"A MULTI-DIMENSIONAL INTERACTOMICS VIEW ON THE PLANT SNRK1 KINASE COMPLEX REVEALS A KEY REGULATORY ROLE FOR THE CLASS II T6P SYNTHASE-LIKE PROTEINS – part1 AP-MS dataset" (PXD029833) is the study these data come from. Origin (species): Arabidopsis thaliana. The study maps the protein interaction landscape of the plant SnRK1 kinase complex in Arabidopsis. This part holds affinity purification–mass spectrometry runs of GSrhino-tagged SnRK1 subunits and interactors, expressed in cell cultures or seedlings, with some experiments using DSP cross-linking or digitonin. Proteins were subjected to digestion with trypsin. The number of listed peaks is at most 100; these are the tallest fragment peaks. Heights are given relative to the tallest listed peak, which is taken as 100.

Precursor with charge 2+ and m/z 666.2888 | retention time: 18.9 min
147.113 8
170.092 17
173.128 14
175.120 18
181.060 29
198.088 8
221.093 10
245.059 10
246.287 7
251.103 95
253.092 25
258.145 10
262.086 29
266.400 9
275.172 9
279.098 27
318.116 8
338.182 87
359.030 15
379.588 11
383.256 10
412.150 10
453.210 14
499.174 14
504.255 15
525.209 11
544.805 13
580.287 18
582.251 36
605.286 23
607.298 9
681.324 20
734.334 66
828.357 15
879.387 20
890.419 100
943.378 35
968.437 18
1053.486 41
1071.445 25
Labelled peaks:
147.11: y1 +K
275.17: y2 +Q
605.29: y5 +SNE
734.33: y6 +E
890.42: y8 +GV
1053.49: y9 +Y
279.10: b2 +DY
258.15: y2-NH3
251.10: a2
221.09: int(YG)
Peptide: DYYGVESNEQK
Confidence: very strong, 99%
Modified residues: none; Elemental formula: C57H82N14O23; Monoisotopic mass: 1330.5677 Da; Precursor mass error: -3.5 ppm; Cleavages seen: 6 of 10; Observed mass: 1330.563 Da
Probable second peptide in the scan: NM[+15.9949]QDM[+15.9949]VEDYR/2 at m/z 666.76, with y1 175.12, b2 262.09, y2 338.18, y3 453.21, y4 582.25, y5 681.32, y6 828.36, y7 943.38, y8 1071.45